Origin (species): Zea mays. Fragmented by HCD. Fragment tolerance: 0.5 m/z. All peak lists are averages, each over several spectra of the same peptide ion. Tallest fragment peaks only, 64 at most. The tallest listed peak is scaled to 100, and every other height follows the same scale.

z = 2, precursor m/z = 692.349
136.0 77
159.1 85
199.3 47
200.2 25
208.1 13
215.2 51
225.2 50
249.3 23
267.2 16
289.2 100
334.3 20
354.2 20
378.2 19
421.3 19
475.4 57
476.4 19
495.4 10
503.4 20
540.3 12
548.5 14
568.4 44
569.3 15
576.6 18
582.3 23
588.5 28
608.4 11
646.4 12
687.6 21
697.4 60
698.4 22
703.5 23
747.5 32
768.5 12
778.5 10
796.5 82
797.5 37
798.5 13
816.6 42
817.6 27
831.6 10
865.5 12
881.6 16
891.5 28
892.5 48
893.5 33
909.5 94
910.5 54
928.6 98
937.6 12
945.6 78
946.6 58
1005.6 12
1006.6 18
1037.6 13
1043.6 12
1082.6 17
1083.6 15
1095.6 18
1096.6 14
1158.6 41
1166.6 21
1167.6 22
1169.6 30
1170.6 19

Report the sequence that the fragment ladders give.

The neutral mass of the precursor (m/z 692.349, 2+) is 1382.683 Da.

y ladder, read from the C-terminal end, beginning with water plus a proton (19.018):
y 289.2: +270.2 = possibly N + R (order not shown)
y 475.4: +186.2 = W
y 588.5: +113.1 = L/I
y 687.6: +99.1 = V
y 816.6: +129.0 = E
y 945.6: +129.0 = E
y 1082.6: +137.0 = H
y 1169.6: +87.0 = S
Interval from the last y ion to the full peptide (MH+): 214.1 = possibly D + V, or L/I + T (order not shown)

b series from the N-terminal end, starting value H+ (1.007):
b2 215.2: +214.2 = possibly D + V, or L/I + T (order not shown)
b 568.4: +353.2 = a gap, not read here
b 697.4: +129.0 = E
b 796.5: +99.1 = V
b 909.5: +113.0 = L/I
b 1095.6: +186.1 = W
b 1166.6: +71.0 = A
Difference between MH+ less water and the last b ion: 199.1 = possibly A + K/Q (order not shown)

That gives {214.2}SHEEVLWA{199.1}; these steps do not settle the rest. L = Leu or Ile.

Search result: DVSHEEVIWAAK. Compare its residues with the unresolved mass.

- DV: calculated 214.095, observed 214.2
- AK: calculated 199.132, observed 199.1
The whole peptide comes to 1382.683 Da, against 1382.683 measured.

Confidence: 99%
What each peak is: 289.2 [y_3 +AAK], 475.4 [y_4 +W], 588.5 [y_5 +I], 687.6 [y_6 +V], 816.6 [y_7 +E], 945.6 [y_8 +E], 1082.6 [y_9 +H], 1169.6 [y_10 +S], 215.2 [b_2 +DV], 568.4 [b_5 +SHE], 697.4 [b_6 +E], 796.5 [b_7 +V], 909.5 [b_8 +I], 1095.6 [b_9 +W], 548.5 [b_9++], 1166.6 [b_10 +A], 421.3 [b_4-H2O], 778.5 [b_7-H2O], 891.5 [b_8-H2O], 540.3 [a_5], 768.5 [a_7], 881.6 [a_8], 159.1 [imm. W], 476.4 [y_4 13C], 569.3 [b_5 13C], 698.4 [b_6 13C], 797.5 [b_7 13C], 817.6 [y_7 13C], 910.5 [b_8 13C], 946.6 [y_8 13C], 1096.6 [b_9 13C], 1170.6 [y_10 13C]